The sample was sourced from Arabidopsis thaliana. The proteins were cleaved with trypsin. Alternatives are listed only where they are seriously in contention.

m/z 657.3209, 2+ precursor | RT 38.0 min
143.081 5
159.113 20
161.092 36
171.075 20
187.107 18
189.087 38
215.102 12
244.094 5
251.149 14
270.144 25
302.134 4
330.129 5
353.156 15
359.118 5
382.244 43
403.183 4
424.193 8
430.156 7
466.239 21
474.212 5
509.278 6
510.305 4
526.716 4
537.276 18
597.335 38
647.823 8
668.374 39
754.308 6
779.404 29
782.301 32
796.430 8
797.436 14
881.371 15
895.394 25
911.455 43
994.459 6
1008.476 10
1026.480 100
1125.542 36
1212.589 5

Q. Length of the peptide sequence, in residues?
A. Length: 12 residues.

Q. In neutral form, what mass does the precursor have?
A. Neutral mass = 2 × (m/z − 1.00728) = 1312.627 Da.

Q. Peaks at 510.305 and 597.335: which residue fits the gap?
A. The separation is 87.030, consistent with serine (S) at residue mass 87.032.

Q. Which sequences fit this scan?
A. TSVDDQASQHLL
Match confidence: 99%

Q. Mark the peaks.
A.
1026.48 → y9
382.24 → y3
911.46 → y8
668.37 → y6
597.34 → y5
189.09 → b2
1125.54 → y10
161.09 → a2
779.40 → y7-NH3
270.14 → b3-H2O
466.24 → int(SQHL)
159.11 → int(SV-CO)
171.08 → b2-H2O
187.11 → int(SV)
353.16 → int(SQH)
251.15 → int(HL)
215.10 → int(VD)
1008.48 → y9-H2O
424.19 → int(ASQH)
796.43 → y7
430.16 → int(DDQA)
1212.59 → y11
330.13 → int(VDD)
359.12 → int(DDQ)
244.09 → int(DQ)
526.72 → b10-NH3++
510.31 → y4
302.13 → int(SVD)
403.18 → b4

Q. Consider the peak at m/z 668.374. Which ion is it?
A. mz=668.374; ion=y6; description=the last 6 residues (ASQHLL), charge 1+

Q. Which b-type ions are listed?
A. b2 and b4.